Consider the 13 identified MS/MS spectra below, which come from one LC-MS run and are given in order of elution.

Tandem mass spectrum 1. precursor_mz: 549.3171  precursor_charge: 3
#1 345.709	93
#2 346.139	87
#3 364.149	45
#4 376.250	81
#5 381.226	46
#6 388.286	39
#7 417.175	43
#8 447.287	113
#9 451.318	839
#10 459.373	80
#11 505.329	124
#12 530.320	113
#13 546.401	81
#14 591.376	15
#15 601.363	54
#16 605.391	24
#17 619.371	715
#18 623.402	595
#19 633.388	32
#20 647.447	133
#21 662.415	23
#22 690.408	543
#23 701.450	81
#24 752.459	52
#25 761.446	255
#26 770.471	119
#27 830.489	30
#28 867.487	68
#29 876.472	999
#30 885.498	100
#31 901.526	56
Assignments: y1 +K[+304.2071] at 451.318, y3 +TA at 623.402, y4 +F at 770.471, y5 +D at 885.498, b1 +[+304.2071]-A at 376.250, b2 +A at 447.287, b4 +TA at 619.371, b5 +A at 690.408, b6 +A at 761.446, b7 +D at 876.472, y2-NH3 at 505.329, y3-H2O at 605.391, y4-H2O at 752.459, y5-H2O at 867.487, b3-H2O at 530.320, b4-H2O at 601.363, a4 at 591.376, a5 at 662.415, DFT-H2O internal at 346.139, DFT internal at 364.149
Putative IDs:
1. [+304.2071]-AATAAADFTAK[+304.2071] 99%
Elemental formula: C61[13C]14H122N14[15N]4O22 | Calculated mass: 1644.9332 Da | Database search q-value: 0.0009

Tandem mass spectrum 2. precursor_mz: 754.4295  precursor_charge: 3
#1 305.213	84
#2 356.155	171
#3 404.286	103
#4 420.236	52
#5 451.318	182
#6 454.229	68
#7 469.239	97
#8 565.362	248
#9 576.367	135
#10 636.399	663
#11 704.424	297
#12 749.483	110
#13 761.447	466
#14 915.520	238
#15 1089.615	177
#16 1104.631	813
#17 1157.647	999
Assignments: y1 +K[+304.2071] at 451.318, y2 +N at 565.362, y3 +A at 636.399, y4 +I at 749.483, y8 at 1104.631, b1 +[+304.2071]-V at 404.286, b3 +TA at 576.367, b4 +Q at 704.424, b5 +G at 761.447, b7 +PG at 915.520, b9 +LE at 1157.647, PSGN internal at 356.155, PSGNI internal at 469.239, intact tag at 305.213
Putative IDs:
1. [+304.2071]-VTAQGPGLEPSGNIANK[+304.2071] 99%
Elemental formula: C86[13C]14H167N23[15N]4O31 | Calculated mass: 2260.2672 Da | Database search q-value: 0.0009

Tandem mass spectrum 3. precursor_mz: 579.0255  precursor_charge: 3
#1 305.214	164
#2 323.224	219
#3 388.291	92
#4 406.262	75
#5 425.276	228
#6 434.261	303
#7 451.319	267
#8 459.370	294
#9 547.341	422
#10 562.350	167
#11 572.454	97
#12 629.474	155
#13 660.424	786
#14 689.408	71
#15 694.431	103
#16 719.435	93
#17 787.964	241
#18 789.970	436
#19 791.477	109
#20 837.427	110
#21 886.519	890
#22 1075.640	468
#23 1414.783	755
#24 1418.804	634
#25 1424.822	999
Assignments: y1 +K[+304.2071] at 451.319, y4++ +IRE at 425.276, y6 +PE at 1075.640, b2 +[+304.2071]-EL at 547.341, b3 +L at 660.424, b5 +PE at 886.519, y2-H2O at 562.350, y3-NH3 at 719.435, a1 at 406.262, intact tag at 305.214
Putative IDs:
1. [+304.2071]-ELLPEIREK[+304.2071] 99%
Elemental formula: C66[13C]14H137N15[15N]4O22 | Calculated mass: 1734.0537 Da | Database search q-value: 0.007

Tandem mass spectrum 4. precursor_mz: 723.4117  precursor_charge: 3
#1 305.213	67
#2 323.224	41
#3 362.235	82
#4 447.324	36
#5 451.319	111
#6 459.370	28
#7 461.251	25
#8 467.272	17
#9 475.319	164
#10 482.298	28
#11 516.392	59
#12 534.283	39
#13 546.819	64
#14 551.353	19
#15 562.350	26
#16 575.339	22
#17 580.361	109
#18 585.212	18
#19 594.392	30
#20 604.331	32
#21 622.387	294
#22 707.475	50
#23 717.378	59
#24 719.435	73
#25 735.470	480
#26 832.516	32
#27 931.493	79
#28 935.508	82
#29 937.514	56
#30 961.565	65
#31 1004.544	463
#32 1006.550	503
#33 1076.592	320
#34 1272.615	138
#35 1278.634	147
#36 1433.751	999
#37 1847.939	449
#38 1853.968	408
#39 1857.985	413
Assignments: y1 +K[+304.2071] at 451.319, y2 +E at 580.361, y5++ +NLR at 482.298, y6++ +E at 546.819, y7++ +D at 604.331, y9 +PE at 1433.751, y9++ at 717.378, b1 +[+304.2071]-G at 362.235, b2 +L at 475.319, b3 +F at 622.387, b4 +L at 735.470, b5 +P at 832.516, b6 +E at 961.565, b7 +D at 1076.592, y2-H2O at 562.350, y3-NH3 at 719.435, a2 at 447.324, a3 at 594.392, a4 at 707.475, PEDEN internal at 585.212, intact tag at 305.213
Putative IDs:
1. [+304.2071]-GLFLPEDENLREK[+304.2071] 99%
Elemental formula: C85[13C]14H160N20[15N]4O29 | Calculated mass: 2167.2134 Da | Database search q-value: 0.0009

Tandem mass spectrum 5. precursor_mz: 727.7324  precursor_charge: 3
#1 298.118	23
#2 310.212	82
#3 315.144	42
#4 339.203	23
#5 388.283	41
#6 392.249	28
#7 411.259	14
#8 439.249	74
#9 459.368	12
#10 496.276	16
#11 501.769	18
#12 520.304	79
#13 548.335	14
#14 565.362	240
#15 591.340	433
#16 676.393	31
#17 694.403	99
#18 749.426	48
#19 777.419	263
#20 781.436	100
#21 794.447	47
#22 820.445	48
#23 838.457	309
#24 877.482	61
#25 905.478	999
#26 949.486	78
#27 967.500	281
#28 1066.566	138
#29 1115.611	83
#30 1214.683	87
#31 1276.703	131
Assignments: y2 +NK[+304.2071] at 565.362, y3 +E at 694.403, y4 +S at 781.436, y5 +G at 838.457, y6 +E at 967.500, y7 +V at 1066.566, y9 +PL at 1276.703, b1 +[+304.2071]-S at 392.249, b2 +Q at 520.304, b3 +A at 591.340, b4 +W at 777.419, b5 +Q at 905.478, b7 +PL at 1115.611, b8 +V at 1214.683, y2-NH3 at 548.335, y3-H2O at 676.393, y5-H2O at 820.445, y6-H2O at 949.486, a4 at 749.426, a5 at 877.482, PLV internal at 310.212, WQ internal at 315.144, QPL internal at 339.203, PLVEG internal at 496.276
Putative IDs:
1. [+304.2071]-SQAWQPLVEGSENK[+304.2071] 99%
Elemental formula: C84[13C]14H155N21[15N]4O30 | Calculated mass: 2180.1723 Da | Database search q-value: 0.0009

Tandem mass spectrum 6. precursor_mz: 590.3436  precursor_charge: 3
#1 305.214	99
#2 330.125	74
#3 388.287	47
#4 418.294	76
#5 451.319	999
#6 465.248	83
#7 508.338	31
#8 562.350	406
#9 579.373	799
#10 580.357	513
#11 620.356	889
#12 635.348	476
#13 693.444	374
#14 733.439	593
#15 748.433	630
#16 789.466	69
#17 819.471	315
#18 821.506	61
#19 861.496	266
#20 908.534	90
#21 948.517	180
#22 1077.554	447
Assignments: y1 +K[+304.2071] at 451.319, y2 +E at 580.357, y3 +L at 693.444, y4 +Q at 821.506, y5 +S at 908.534, b1 +[+304.2071]-I at 418.294, b3 +SD at 620.356, b4 +I at 733.439, b5 +Q at 861.496, y2-H2O at 562.350, intact tag at 305.214
Putative IDs:
1. [+304.2071]-ISDIQSQLEK[+304.2071] 90%
Elemental formula: C65[13C]14H135N15[15N]4O25 | Calculated mass: 1768.0228 Da | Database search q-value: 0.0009

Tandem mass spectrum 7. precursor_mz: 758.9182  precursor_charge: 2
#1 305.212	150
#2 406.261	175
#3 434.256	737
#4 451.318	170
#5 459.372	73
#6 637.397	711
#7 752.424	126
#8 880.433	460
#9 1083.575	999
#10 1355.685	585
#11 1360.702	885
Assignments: y1 +K[+304.2071] at 451.318, y2 +W at 637.397, y3 +D at 752.424, y6 +PSF at 1083.575, b1 +[+304.2071]-E at 434.256, b5 at 880.433, a1 at 406.261, intact tag at 305.212
Putative IDs:
1. [+304.2071]-EPSFDWK[+304.2071] 99%
Elemental formula: C59[13C]14H107N11[15N]4O19 | Calculated mass: 1515.8219 Da | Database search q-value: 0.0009

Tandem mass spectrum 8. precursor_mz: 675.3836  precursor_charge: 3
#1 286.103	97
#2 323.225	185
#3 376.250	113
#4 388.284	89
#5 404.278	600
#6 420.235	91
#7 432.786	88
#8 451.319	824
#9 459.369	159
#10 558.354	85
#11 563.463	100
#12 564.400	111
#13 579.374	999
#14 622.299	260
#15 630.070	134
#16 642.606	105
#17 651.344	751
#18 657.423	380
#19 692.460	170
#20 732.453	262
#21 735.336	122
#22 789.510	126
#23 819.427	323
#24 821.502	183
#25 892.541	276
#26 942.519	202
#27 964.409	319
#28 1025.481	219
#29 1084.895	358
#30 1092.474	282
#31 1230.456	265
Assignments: y1 +K[+304.2071] at 451.319, y2 +Q at 579.374, y3 +I at 692.460, y4 +E at 821.502, y5 +A at 892.541, b1 +[+304.2071]-V at 404.278, b3 +PG at 558.354, b4 +V at 657.423
Putative IDs:
1. [+304.2071]-VPGVTDC[+57.0215]VAEIQK[+304.2071] 99%
Elemental formula: C76[13C]14H152N18[15N]4O27S | Calculated mass: 2023.1269 Da | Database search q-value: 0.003

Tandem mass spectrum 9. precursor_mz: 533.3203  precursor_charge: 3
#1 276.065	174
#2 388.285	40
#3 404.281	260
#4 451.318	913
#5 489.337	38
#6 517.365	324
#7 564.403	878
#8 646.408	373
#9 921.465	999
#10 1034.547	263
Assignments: y1 +K[+304.2071] at 451.318, y2 +I at 564.403, b1 +[+304.2071]-V at 404.281, b2 +L at 517.365, b3 +E at 646.408, b5 +C[+57.0215]D at 921.465, b6 +I at 1034.547, C[+57.0215]D internal at 276.065
Putative IDs:
1. [+304.2071]-VLEC[+57.0215]DIIK[+304.2071] 99%
Elemental formula: C59[13C]14H126N12[15N]4O20S | Calculated mass: 1596.9406 Da | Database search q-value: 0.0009

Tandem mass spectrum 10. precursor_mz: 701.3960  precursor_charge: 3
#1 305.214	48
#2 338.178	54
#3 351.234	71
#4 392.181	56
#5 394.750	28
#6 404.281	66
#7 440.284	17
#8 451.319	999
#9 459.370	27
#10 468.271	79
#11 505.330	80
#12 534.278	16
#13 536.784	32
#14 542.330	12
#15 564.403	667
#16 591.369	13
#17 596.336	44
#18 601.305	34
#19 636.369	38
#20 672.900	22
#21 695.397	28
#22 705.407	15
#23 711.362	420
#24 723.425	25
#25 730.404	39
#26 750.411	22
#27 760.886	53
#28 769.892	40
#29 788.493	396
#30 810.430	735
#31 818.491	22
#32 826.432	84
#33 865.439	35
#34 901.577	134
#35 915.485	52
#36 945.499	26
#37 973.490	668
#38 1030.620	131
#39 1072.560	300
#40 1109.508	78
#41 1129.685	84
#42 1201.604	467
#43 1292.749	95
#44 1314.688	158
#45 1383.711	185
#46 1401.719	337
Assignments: y1 +K[+304.2071] at 451.319, y2 +I at 564.403, y3++ +H at 351.234, y4 +S at 788.493, y4++ at 394.750, y5 +L at 901.577, y6 +E at 1030.620, y7 +V at 1129.685, y8 +Y at 1292.749, b2 +[+304.2071]-YQ at 596.336, b3 +D at 711.362, b4 +V at 810.430, b5 +Y at 973.490, b6 +V at 1072.560, b7 +E at 1201.604, b8 +L at 1314.688, b9 +S at 1401.719, b10++ +H at 769.892, b11++ +I at 826.432, b9-H2O at 1383.711, b10-H2O++ at 760.886, a1 at 440.284, a5 at 945.499, p-H2O+++ at 695.397, YVE internal at 392.181, intact tag at 305.214
Putative IDs:
1. [+304.2071]-YQDVYVELSHIK[+304.2071] 99%
Elemental formula: C85[13C]14H154N18[15N]4O27 | Calculated mass: 2101.1705 Da | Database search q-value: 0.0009

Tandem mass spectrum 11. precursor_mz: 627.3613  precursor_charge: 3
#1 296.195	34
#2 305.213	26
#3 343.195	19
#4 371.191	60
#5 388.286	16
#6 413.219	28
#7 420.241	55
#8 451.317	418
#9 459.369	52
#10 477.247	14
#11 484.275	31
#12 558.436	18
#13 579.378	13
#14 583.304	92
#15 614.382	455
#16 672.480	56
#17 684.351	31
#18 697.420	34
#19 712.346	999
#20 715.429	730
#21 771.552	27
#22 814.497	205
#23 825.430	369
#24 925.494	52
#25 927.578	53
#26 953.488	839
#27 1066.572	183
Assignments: y1 +K[+304.2071] at 451.317, y2 +Y at 614.382, y3 +T at 715.429, y4 +V at 814.497, y5 +L at 927.578, b1 +[+304.2071]-D at 420.241, b2 +Y at 583.304, b3 +E at 712.346, b4 +L at 825.430, b5 +Q at 953.488, b6 +L at 1066.572, y3-H2O at 697.420, a3 at 684.351, a5 at 925.494, ELQ internal at 371.191, ELQL internal at 484.275, intact tag at 305.213
Putative IDs:
1. [+304.2071]-DYELQLVTYK[+304.2071] 99%
Elemental formula: C75[13C]14H140N14[15N]4O25 | Calculated mass: 1879.0588 Da | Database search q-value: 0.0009

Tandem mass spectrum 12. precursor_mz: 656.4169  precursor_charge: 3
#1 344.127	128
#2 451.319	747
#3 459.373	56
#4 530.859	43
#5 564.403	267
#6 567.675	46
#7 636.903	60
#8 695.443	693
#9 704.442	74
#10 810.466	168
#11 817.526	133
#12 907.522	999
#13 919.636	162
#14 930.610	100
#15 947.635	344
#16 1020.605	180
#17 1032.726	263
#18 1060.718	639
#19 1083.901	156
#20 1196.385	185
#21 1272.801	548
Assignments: y1 +K[+304.2071] at 451.319, y2 +L at 564.403, y3 +M at 695.443, y4 +D at 810.466, y5 +P at 907.522, y6 +L at 1020.605, b5 at 947.635, b6 +L at 1060.718, b6++ at 530.859, b8 +PD at 1272.801, b8++ at 636.903, b3-NH3 at 704.442, b4-NH3 at 817.526, b5-NH3 at 930.610, a5 at 919.636, a6 at 1032.726, PDM internal at 344.127
Putative IDs:
1. [+304.2071]-IRFLILPDMLK[+304.2071] 99%
Elemental formula: C81[13C]14H161N17[15N]4O20S | Calculated mass: 1966.2299 Da | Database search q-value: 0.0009

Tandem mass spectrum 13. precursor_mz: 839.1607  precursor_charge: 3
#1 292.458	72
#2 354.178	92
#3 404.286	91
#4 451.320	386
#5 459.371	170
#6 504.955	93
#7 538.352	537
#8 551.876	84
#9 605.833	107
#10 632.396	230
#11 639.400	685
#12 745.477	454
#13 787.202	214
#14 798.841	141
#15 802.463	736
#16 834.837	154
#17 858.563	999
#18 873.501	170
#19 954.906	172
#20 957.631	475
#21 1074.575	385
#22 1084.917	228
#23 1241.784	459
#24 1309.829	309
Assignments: y1 +K[+304.2071] at 451.320, y2 +S at 538.352, y3 +T at 639.400, y4 +Y at 802.463, y5 +A at 873.501, y7 +NS at 1074.575, b1 +[+304.2071]-V at 404.286, b3 +LD at 632.396, b4 +L at 745.477, b5 +I at 858.563, b6 +V at 957.631, b9 +NGI at 1241.784
Putative IDs:
1. [+304.2071]-VLDLIVNGISINSAYTSK[+304.2071] 99%
Elemental formula: C101[13C]14H193N23[15N]4O34 | Calculated mass: 2514.4554 Da | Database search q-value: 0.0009

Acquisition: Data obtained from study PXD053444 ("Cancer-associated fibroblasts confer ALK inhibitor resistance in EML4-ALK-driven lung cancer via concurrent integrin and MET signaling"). Sample from Homo sapiens. Urea lysis, reduction/alkylation, Lys-C digestion, TMTpro 16-plex labelling, pooling, high-pH reversed-phase fractionation into 24 concatenated fractions; nanoLC C18 120-min gradient, Q Exactive HF-X, top-20 DDA.